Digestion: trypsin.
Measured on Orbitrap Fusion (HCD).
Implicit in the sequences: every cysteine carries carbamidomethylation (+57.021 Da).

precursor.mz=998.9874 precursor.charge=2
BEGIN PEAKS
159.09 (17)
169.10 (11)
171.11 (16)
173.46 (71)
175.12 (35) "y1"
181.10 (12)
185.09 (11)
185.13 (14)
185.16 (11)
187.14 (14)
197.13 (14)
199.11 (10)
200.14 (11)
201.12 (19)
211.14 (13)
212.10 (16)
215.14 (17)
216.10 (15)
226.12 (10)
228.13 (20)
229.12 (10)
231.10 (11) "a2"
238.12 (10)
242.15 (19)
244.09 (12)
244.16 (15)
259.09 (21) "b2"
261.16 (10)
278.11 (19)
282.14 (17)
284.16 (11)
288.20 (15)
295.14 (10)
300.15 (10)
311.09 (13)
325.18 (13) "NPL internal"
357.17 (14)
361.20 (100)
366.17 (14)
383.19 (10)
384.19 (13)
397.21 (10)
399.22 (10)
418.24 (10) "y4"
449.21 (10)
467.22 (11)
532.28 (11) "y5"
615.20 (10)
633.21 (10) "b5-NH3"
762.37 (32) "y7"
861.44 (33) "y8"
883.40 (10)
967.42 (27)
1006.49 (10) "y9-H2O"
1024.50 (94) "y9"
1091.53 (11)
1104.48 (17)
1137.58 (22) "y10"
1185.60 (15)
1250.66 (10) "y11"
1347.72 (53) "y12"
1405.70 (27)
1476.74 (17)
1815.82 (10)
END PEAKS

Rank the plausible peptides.
- EEYNNPLIYVTENGVSR, 99%

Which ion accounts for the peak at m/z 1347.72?
The signal at m/z 1347.72 corresponds to y12, namely the last 12 residues (PLIYVTENGVSR), charge 1+.